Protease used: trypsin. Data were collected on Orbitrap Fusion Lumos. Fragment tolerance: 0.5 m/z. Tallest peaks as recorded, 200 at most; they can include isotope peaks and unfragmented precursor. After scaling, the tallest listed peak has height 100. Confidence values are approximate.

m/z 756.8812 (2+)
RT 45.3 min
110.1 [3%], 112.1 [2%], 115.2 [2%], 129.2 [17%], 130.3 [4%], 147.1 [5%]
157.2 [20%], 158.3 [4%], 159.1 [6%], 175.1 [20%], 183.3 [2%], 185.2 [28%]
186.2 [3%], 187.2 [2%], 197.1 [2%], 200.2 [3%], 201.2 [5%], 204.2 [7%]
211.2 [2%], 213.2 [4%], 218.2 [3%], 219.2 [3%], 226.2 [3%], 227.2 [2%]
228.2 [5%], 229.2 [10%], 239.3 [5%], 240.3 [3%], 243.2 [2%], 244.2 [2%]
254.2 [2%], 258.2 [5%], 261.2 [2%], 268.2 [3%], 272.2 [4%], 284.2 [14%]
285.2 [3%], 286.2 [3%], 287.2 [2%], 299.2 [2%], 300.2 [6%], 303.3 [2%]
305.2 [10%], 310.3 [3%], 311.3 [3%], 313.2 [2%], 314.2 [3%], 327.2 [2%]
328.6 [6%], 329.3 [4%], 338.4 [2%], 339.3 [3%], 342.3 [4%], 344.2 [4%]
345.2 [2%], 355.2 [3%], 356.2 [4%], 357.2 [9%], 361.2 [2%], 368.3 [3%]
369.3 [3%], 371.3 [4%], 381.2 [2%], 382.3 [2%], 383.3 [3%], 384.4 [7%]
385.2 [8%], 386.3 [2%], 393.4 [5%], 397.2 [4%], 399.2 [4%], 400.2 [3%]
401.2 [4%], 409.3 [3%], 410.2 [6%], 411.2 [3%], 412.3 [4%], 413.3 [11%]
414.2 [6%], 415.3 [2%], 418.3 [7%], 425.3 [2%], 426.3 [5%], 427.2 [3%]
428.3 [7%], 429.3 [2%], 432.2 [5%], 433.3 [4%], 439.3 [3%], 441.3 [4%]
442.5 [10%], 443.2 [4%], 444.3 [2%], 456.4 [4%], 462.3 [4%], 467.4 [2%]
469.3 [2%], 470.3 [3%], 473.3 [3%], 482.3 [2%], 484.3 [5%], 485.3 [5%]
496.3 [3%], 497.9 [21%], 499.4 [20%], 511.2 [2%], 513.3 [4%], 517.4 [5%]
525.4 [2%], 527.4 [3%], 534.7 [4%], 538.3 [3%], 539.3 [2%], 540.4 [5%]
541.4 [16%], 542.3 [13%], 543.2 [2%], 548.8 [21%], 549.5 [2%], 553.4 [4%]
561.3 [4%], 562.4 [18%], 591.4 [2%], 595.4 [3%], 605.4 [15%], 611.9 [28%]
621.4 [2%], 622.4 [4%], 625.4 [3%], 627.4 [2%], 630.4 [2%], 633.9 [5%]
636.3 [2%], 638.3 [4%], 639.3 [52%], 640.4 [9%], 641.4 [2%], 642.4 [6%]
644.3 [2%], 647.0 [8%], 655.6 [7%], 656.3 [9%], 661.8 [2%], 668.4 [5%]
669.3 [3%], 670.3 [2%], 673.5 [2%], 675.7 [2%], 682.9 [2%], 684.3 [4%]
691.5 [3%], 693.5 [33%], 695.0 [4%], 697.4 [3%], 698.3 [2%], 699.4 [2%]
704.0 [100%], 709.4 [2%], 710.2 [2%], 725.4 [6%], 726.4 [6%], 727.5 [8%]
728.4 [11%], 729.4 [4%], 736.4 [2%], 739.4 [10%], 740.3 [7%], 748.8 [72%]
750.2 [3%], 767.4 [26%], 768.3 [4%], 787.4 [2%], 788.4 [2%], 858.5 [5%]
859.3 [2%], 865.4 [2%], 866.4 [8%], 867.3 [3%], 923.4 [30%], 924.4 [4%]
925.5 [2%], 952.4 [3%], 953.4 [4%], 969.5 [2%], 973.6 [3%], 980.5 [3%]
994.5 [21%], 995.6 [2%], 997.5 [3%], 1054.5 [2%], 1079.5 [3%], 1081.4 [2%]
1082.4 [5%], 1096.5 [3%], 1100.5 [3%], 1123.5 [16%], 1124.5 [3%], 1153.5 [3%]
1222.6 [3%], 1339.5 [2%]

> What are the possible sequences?
RQEIQAPEEAWR
Assignment confidence: almost certain

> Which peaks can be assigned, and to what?
y1+ = 175.1; y2+ = 361.2; y3+ = 432.2; y4+ = 561.3; y6+ = 787.4; y7+ = 858.5; b4+ = 527.4; b6+ = 726.4; b8+ = 952.4; y1-H2O+ = 157.2; y6-H2O++ = 385.2; b2-NH3+ = 268.2; b3-NH3+ = 397.2; b5-NH3+ = 638.3; a1+ = 129.2; a4+ = 499.4; b9++ or y9-H2O++ = 541.4; precursor-NH3++ = 748.8; imm W = 159.1; y7+ isotope = 859.3

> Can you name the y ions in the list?
y1, y2, y3, y4, y6 and y7.

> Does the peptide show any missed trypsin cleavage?
Number missed: 1, directly after R1.

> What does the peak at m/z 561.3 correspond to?
The peak at m/z 561.3 is the ion y4+, which here means the last 4 residues (EAWR), charge 1+.